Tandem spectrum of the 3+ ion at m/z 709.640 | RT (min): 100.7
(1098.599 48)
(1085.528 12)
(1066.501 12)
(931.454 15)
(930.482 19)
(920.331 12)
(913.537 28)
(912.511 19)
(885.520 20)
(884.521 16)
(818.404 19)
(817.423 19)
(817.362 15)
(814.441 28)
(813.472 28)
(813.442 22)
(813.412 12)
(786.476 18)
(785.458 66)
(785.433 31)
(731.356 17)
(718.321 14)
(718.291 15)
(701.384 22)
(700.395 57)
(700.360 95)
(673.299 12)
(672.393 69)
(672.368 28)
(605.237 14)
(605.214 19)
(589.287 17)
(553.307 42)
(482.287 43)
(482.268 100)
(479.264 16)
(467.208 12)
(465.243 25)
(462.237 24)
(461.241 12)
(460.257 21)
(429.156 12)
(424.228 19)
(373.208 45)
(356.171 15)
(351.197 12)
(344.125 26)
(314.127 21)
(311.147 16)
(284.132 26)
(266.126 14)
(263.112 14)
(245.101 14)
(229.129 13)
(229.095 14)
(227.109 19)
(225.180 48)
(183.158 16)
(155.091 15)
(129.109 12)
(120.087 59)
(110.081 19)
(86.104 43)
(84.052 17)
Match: NNDFNIQVFDSDEESPEK
Reliability: 90%
Modified residues: none | Chemical formula: C90H131N23O37 | Theoretical neutral mass: 2125.9076 Da | Cleavages seen: 6 of 17 | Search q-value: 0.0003
Explained peaks:
229.10: b2
344.13: b3
373.21: y3
589.29: y5
605.24: b5
718.32: b6
Probable co-eluting peptide: RIPDAFIVEGPLSGGHQGFK (3+, m/z 709.04): y4 479.26, b5 553.31, b7 813.47, y9 930.48, b10 1098.60

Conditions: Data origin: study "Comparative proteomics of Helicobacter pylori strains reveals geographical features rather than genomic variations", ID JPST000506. Sample conditions: organism: Helicobacter pylori. Digestion was done with trypsin.